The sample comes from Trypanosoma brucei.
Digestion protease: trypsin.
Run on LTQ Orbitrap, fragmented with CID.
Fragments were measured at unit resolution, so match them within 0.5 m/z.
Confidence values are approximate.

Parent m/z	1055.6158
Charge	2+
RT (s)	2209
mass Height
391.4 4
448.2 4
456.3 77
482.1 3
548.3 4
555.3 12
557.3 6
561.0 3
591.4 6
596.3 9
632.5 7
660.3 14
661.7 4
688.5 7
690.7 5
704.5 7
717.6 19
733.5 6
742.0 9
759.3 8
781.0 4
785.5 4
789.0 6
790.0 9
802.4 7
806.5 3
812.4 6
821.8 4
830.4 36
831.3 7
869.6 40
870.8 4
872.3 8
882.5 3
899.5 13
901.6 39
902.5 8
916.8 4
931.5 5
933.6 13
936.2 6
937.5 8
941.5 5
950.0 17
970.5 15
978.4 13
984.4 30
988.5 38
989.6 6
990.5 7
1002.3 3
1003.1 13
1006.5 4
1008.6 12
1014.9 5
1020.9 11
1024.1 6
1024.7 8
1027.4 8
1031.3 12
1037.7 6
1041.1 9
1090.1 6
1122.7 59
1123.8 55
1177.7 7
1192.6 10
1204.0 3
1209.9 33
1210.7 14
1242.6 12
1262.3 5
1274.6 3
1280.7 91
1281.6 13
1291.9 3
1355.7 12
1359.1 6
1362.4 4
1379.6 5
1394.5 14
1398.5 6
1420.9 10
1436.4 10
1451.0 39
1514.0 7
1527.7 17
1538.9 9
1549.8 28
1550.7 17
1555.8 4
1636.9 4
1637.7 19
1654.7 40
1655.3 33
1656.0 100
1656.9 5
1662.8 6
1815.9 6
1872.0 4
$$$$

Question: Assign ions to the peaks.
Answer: 448.2 is b5 | 456.3 is y4 | 555.3 is y5 | 596.3 is y12-18^2+ | 632.5 is a7 | 660.3 is b7 | 717.6 is b8 | 812.4 is b9-18 | 830.4 is b9 | 831.3 is b9 isotope | 869.6 is y8 | 870.8 is y8 isotope | 901.6 is b10 | 902.5 is b10 isotope | 936.2 is y19^2+ | 970.5 is b11-18 | 984.4 is y20^2+ | 988.5 is b11 | 989.6 is b11 isotope | 1122.7 is y11 | 1192.6 is y12-17 | 1209.9 is y12 | 1210.7 is y12 isotope | 1280.7 is y13 | 1281.6 is y13 isotope | 1355.7 is b15 | 1451.0 is y15 | 1538.9 is b17-17 | 1549.8 is y16 | 1550.7 is y16 isotope | 1555.8 is b17 | 1636.9 is b18-18

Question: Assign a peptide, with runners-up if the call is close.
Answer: AAPHAIVGIASGPVNSLVPLAR, almost certain, 99%